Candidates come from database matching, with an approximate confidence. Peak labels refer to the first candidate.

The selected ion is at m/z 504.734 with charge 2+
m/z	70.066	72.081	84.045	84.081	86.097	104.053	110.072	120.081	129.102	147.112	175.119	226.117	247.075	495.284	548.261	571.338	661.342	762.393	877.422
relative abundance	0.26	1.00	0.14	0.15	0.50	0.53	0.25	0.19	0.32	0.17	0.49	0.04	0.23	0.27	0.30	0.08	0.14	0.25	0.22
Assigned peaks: 84.05 = imm Q-17 | 86.10 = imm L/I | 104.05 = imm M | 175.12 = y1 | 247.08 = b2 | 548.26 = y4 | 661.34 = y5 | 762.39 = y6 | 877.42 = y7
Putative peptide: MDTLQNMR, firm, 99%
Monoisotopic mass: 1007.4528 Da | Share of listed intensity explained: 51% | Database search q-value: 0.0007 | Protein match: LysR family transcriptional regulator (PP_1262, Q88NF0) | Location: 1-8 | Protein's organism: Pseudomonas putida | Residues whose order the peaks leave open: Q5-M7

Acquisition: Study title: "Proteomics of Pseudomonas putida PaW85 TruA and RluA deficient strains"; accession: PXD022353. Sample organism: Pseudomonas putida KT2440. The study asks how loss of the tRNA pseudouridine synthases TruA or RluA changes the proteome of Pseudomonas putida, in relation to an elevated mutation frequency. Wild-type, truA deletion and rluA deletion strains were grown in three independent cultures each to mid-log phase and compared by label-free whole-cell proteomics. Conditions of this sample: strain: PaW85 (KT2440 isogenic); material: whole cells; genotype: wild type; medium: M9 glucose + casamino acids; time: mid-log phase. Enzyme used for proteolysis: trypsin. Instrument = LTQ Orbitrap XL.